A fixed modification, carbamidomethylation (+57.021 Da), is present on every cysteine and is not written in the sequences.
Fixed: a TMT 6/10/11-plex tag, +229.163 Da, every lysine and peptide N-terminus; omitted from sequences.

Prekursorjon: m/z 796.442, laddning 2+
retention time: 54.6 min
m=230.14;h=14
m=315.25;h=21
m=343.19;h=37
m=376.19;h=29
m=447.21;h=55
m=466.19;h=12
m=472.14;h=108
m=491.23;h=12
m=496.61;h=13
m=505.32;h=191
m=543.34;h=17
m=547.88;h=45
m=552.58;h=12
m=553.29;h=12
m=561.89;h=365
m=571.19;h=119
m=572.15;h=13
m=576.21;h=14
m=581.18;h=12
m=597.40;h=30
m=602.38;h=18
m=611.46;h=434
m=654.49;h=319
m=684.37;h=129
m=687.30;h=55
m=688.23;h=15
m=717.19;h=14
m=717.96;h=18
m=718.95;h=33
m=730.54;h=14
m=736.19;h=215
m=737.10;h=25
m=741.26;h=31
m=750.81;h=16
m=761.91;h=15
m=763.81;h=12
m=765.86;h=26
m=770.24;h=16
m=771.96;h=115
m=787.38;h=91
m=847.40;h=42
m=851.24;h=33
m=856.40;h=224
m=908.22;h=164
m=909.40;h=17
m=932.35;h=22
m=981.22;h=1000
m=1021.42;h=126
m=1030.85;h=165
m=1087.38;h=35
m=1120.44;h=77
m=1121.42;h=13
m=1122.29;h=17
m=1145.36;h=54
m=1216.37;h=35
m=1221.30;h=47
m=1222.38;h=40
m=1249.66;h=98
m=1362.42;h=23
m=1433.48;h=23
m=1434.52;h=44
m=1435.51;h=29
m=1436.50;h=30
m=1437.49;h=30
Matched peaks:
  376.19 y1 +K
  447.21 y2 +A
  576.21 y3 +E
  736.19 y4 +C
  851.24 y5 +D
  908.22 y6 +G
  1021.42 y7 +I
  1120.44 y8 +V
  1249.66 y9 +E
  343.19 b1 +I
  472.14 b2 +E
  571.19 b3 +V
  684.37 b4 +I
  741.26 b5 +G
  856.40 b6 +D
  1145.36 b8 +CE
  1216.37 b9 +A
  315.25 a1
  787.38 precursor-H2O 2+
  572.15 b3 iso1
  737.10 y4 iso1
  909.40 y6 iso1
  1121.42 y8 iso1
Call: IEVIGDCEAK (high, 99%)
Formula: C63[13C]8H120N14[15N]2O22S
Monoisotopic mass: 1590.8693 Da
Share of listed intensity explained: 34%
Bonds covered: 9 of 9
Stretches of unproven order: none

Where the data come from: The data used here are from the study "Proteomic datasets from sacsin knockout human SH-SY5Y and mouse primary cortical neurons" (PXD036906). The sample derives from Mus musculus. Digestion protease: trypsin. The data were collected using CID fragmentation. Fragment masses are of low resolution, good to about 0.5 m/z.